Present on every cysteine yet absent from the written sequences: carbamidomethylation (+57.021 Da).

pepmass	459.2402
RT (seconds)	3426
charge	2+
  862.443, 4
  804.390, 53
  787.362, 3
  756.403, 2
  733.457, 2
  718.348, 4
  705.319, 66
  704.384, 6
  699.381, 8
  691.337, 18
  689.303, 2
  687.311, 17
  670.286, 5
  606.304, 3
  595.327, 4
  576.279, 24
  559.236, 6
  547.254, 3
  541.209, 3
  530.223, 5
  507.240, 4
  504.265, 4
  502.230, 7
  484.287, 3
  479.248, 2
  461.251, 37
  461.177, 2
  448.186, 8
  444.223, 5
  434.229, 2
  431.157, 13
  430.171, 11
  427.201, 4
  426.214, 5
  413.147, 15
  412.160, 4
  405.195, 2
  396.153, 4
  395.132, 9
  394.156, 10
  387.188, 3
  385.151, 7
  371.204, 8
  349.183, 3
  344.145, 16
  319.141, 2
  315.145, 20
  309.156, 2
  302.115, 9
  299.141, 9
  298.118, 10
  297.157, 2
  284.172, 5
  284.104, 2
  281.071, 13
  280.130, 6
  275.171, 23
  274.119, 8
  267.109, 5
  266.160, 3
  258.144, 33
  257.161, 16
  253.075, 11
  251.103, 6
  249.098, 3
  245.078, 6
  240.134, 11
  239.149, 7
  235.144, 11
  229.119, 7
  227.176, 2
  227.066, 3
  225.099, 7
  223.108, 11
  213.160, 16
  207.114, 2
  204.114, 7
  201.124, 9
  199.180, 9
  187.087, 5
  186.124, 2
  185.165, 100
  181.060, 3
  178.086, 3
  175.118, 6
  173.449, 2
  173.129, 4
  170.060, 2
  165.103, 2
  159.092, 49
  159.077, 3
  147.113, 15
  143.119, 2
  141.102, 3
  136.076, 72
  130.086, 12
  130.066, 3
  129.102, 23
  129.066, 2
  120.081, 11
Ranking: {"IVEDWQK": 0.99}
Elemental formula: C42H64N10O13; Monoisotopic mass: 916.4654 Da; Mass error: +0.5 ppm; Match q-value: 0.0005; Protein: Serine/threonine-protein kinase mTOR (MTOR, P42345); Residues: 1629-1635; Observed mass: 916.466 Da; Order not fixed by the main ion series: none
Annotated peaks:
a2 185.165
y5 705.319
y6 804.390
immonium W 159.092
y3 461.251
y2-17 258.144
y4 576.279
y2 275.171
y1-18 129.102
internal WQ 315.145
y5-18 687.311
b2 213.160
internal VED 344.145
y2-18 257.161
y1 147.113
internal EDW-18 413.147
internal EDW 431.157
y1-17 130.086
internal DWQ 430.171
internal DW 302.115
internal VE-28 201.124
internal DW-28 274.119
internal VE 229.119
internal ED 245.078
y4-17^2+ 280.130
internal VEDW 530.223
y3-17 444.223
internal ED-18 227.066
y6-17 787.362

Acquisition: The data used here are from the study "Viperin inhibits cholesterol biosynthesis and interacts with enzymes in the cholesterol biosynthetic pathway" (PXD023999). Species of origin: Homo sapiens. Sample details: strain: HEK293T; material: cells; genotype: 3x-FLAG-viperin overexpression; treatment: anti-FLAG pull-down; extract: anti-FLAG immunoprecipitation. Cleaved with trypsin. MS/MS on Orbitrap Fusion, fragmentation by HCD.